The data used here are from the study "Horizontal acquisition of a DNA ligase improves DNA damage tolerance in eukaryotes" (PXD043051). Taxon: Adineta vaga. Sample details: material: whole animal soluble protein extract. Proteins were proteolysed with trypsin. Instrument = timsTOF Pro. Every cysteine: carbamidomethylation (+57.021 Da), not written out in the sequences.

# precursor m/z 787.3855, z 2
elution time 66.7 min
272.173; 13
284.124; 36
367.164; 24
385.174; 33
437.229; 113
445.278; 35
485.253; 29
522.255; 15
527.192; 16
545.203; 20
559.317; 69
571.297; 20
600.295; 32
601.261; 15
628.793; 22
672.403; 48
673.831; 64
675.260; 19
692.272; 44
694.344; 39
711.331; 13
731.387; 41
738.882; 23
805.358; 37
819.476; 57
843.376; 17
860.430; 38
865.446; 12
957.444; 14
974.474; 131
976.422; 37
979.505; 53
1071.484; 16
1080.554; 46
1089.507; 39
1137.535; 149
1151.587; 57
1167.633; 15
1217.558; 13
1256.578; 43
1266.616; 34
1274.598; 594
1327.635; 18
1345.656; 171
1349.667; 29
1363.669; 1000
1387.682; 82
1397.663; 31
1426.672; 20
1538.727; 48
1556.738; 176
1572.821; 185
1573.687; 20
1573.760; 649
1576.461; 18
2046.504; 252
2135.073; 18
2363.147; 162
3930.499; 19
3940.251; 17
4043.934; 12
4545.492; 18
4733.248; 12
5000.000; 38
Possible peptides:
#1 WLHYNEFVFYR [very strong]
Chemical formula: C79H100N18O17
Monoisotopic mass: 1572.7514 Da
Precursor error: +3.2 ppm
Matched intensity: 39%
Observed mass: 1572.756 Da
Residues whose order the peaks leave open: F7-V8, F9-R11
Matched peaks: 272.173 -> a(2), 437.229 -> b(3), 485.253 -> y(3), 600.295 -> b(4), 628.793 -> y(9)-H2O²⁺, 694.344 -> y(10)²⁺, 731.387 -> y(5), 843.376 -> b(6), 860.430 -> y(6), 957.444 -> y(7)-NH3, 974.474 -> y(7), 1089.507 -> b(8), 1137.535 -> y(8), 1256.578 -> y(9)-H2O, 1274.598 -> y(9), 1387.682 -> y(10), 1573.760 -> precursor